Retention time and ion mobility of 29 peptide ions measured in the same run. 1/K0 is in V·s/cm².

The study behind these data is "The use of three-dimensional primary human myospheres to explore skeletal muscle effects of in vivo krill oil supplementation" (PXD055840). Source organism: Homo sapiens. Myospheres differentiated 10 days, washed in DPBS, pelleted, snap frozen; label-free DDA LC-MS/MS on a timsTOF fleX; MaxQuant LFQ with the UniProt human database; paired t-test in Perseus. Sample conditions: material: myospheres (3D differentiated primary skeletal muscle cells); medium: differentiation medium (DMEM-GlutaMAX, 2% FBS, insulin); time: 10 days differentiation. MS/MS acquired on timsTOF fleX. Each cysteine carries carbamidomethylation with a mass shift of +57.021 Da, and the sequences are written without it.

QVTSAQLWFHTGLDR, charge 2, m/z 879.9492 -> 1/K0 1.126, RT 28.4 min
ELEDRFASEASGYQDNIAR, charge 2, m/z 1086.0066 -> 1/K0 1.168, RT 23.6 min
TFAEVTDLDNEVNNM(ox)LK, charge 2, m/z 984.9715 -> 1/K0 1.116, RT 31.8 min
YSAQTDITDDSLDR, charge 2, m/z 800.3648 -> 1/K0 0.998, RT 20.2 min
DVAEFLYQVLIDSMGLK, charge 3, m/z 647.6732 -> 1/K0 0.884, RT 42.2 min
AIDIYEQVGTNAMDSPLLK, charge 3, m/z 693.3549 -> 1/K0 0.904, RT 35.7 min
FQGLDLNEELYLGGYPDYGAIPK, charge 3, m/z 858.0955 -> 1/K0 1.069, RT 39.7 min
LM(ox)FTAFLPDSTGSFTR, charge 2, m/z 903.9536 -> 1/K0 1.085, RT 38.2 min
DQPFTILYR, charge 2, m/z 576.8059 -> 1/K0 0.859, RT 32.7 min
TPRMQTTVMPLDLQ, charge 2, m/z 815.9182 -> 1/K0 1.019, RT 17.3 min
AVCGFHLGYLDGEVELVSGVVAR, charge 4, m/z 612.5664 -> 1/K0 0.879, RT 39.1 min
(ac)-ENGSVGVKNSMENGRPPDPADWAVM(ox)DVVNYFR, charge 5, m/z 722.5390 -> 1/K0 0.928, RT 31.4 min
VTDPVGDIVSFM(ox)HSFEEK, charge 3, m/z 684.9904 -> 1/K0 0.878, RT 35.9 min
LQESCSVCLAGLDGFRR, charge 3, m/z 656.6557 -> 1/K0 0.905, RT 28.3 min
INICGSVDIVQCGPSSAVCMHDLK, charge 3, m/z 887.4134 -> 1/K0 0.980, RT 30.7 min
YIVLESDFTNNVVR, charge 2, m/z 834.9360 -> 1/K0 1.054, RT 32.8 min
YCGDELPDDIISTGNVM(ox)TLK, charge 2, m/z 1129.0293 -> 1/K0 1.210, RT 32.7 min
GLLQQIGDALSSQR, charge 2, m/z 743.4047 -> 1/K0 0.981, RT 37.9 min
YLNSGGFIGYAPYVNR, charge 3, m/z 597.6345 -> 1/K0 0.854, RT 32.4 min
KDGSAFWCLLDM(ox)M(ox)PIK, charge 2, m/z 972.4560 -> 1/K0 1.125, RT 39.9 min
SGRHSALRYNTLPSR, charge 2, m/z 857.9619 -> 1/K0 1.086, RT 34.8 min
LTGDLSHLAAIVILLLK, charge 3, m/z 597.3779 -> 1/K0 0.880, RT 42.1 min
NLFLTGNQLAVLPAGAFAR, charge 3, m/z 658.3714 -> 1/K0 0.958, RT 40.6 min
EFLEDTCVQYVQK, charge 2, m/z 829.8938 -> 1/K0 1.036, RT 26.1 min
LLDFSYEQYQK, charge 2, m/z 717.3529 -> 1/K0 0.966, RT 29.3 min
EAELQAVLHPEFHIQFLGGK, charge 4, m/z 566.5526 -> 1/K0 0.858, RT 35.3 min
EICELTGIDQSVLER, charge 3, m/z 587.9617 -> 1/K0 0.853, RT 31.7 min
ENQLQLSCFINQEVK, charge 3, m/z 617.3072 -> 1/K0 0.868, RT 33.9 min
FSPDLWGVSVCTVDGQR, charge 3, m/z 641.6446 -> 1/K0 0.882, RT 35.5 min